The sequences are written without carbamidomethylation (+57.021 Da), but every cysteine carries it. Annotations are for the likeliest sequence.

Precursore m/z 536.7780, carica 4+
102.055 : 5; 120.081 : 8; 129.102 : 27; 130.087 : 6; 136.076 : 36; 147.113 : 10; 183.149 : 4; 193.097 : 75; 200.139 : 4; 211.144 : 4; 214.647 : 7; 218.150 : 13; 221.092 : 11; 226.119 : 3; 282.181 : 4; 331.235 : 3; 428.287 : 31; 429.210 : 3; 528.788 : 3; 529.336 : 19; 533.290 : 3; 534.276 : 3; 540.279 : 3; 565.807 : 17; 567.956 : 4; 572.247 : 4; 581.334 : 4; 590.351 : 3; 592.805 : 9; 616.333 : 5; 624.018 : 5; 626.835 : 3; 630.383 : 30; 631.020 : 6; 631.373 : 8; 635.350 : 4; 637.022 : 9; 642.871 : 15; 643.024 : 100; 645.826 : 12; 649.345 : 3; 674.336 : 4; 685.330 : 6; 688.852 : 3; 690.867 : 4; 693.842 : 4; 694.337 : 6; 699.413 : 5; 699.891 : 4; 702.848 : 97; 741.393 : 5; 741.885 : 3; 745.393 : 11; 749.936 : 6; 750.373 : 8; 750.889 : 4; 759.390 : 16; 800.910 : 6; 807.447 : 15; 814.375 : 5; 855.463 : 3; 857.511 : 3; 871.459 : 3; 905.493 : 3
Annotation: 102.055 (immonium E), 120.081 (immonium F), 129.102 (y1-18), 130.087 (y1-17), 147.113 (y1), 565.807 (y10^2), 572.247 (b5), 590.351 (y5), 616.333 (y11^2), 685.330 (b6), 814.375 (b7), 905.493 (y8)
Sequences that fit:
1) GTHFEIEVTPQDTVSEVKK (prob. 90%)
Monoisotopic mass: 2143.0797 Da; Mass error: +1.5 ppm; Matched intensity: 13%; Bonds covered: 8 of 18; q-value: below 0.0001

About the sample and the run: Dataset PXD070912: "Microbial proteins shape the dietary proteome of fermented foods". Conditions of this sample: material: tempeh; extract: SDS lysate, S-Trap tryptic peptides. The protein sample was treated with trypsin for digestion. Recorded with HCD fragmentation (instrument: Orbitrap Exploris 480).